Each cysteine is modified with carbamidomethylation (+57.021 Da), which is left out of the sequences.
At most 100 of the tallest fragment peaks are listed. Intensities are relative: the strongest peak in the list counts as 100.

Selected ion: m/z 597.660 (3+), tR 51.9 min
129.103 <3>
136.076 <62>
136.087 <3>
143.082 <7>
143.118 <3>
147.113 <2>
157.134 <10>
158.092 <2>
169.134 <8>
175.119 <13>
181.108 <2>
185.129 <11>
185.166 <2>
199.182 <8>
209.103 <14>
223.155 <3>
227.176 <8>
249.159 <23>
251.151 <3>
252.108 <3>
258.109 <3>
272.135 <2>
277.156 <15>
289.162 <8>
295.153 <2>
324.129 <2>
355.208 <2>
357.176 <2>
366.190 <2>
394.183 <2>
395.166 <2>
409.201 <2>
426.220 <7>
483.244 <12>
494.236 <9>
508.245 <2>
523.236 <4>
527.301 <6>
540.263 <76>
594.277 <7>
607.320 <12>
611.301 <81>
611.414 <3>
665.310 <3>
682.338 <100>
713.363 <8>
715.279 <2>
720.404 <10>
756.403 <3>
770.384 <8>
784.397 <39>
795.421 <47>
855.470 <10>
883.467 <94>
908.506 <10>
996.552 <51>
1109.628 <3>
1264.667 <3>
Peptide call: YLIHADAVILAAGGHNR
How sure: 99%
PTMs: none | Molecular formula: C80H127N25O22 | Calculated monoisotopic mass: 1789.9588 Da | Share of listed intensity explained: 91% | Backbone bonds with an ion: 13 of 16 | Order taken from the database: Y1-L2, I3-H4, A5-D6
What each peak is: [(136.08, "imm. Y"), (143.08, "int(AA)"), (157.13, "int(LA-CO)"), (158.09, "y1-NH3"), (175.12, "y1"), (181.11, "int(HA-CO)"), (185.13, "int(LA)"), (199.18, "int(LI-CO)"), (209.10, "int(HA)"), (223.16, "int(IH-CO)"), (227.18, "int(LI)"), (249.16, "a2"), (251.15, "int(IH)"), (252.11, "int(HN)"), (258.11, "int(ADA)"), (272.14, "y2-NH3"), (277.16, "b2"), (289.16, "y2"), (324.13, "int(HAD)"), (357.18, "int(ADAV)"), (395.17, "int(HADA)"), (426.22, "y3"), (483.24, "y4"), (523.24, "y5-NH3"), (527.30, "b4"), (540.26, "y5"), (594.28, "y6-NH3"), (611.30, "y6"), (665.31, "y7-NH3"), (682.34, "y7"), (713.36, "b6"), (756.40, "a7"), (784.40, "b7"), (795.42, "y8"), (855.47, "a8"), (883.47, "b8"), (908.51, "y9"), (996.55, "b9"), (1109.63, "b10"), (1264.67, "y13")]

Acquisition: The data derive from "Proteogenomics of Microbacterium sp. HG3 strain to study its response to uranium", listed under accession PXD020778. Sample organism: Microbacterium sp. Sample conditions: strain: HG3. Digestion protease: trypsin. MS instrument: Q Exactive HF.